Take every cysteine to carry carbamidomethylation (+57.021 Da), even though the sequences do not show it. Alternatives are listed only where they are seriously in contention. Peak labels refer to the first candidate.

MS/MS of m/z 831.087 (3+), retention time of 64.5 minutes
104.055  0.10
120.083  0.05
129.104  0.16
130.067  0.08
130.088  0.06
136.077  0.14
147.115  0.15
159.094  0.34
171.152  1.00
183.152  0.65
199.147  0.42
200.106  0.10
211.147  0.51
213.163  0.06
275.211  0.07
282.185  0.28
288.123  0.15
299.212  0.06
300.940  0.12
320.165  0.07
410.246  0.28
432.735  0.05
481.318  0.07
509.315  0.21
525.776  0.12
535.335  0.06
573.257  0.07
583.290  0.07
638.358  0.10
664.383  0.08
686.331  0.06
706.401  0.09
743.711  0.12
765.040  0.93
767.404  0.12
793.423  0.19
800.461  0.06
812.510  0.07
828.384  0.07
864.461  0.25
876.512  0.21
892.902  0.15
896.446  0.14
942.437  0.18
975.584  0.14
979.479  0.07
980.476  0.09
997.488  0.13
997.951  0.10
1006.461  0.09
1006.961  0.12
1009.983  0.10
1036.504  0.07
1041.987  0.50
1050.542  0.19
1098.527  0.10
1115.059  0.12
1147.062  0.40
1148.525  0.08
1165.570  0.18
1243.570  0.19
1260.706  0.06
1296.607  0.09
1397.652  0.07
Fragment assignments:
- 104.055: M immonium
- 129.104: y(1)-H2O
- 130.088: y(1)-NH3
- 147.115: y(1)
- 159.094: W immonium
- 171.152: a(2)
- 183.152: PL-CO internal
- 199.147: b(2)
- 200.106: AQ internal
- 211.147: PL internal
- 275.211: y(2)
- 282.185: PLA internal
- 410.246: PLAQ internal
- 432.735: y(7)²⁺
- 509.315: PLAQV internal
- 525.776: y(8)²⁺
- 535.335: y(4)
- 583.290: y(9)²⁺
- 638.358: PLAQVE internal
- 664.383: y(5)
- 765.040: y(19)³⁺
- 793.423: y(6)
- 800.461: y(7)-CH4SO
- 828.384: y(13)²⁺
- 864.461: y(7)
- 892.902: y(14)²⁺
- 942.437: y(15)²⁺
- 997.951: y(16)-NH3²⁺
- 1006.461: y(16)²⁺
- 1006.961: y(16)²⁺ 13C
- 1009.983: y(17)-CH4SO²⁺
- 1041.987: y(17)²⁺
- 1050.542: y(8)
- 1098.527: y(18)²⁺
- 1115.059: y(19)-CH4SO²⁺
- 1147.062: y(19)²⁺
- 1165.570: y(9)
- 1296.607: y(10)
- 1397.652: y(11)
Proposed peptide: VVPLAQVEEETMDWAEEM(ox)LKK (firm)
Elemental formula: C109H175N25O37S2; Calculated mass: 2490.2022 Da; Intensity explained: 78%; Protein match: 1,4-dihydroxy-2-naphthoyl-CoA synthase (menB, A0A1D2LP08); Protein positions: 192-212; Neutral mass: 2490.239 Da
Probably mixed in: TADLGDIVGITGLLM(ox)R (2+), giving b(3) 288.123, b(6) 573.257, y(6) 706.401, y(8) 876.512, y(9) 975.584

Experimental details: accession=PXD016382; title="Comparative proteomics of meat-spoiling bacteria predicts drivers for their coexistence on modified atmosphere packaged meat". Conditions of this sample: material: bacterial cells; medium: meat simulation medium; time: exponential growth phase. Proteins were cut into peptides with trypsin. The mass spectrometer used was Q Exactive HF-X, with HCD as the fragmentation method.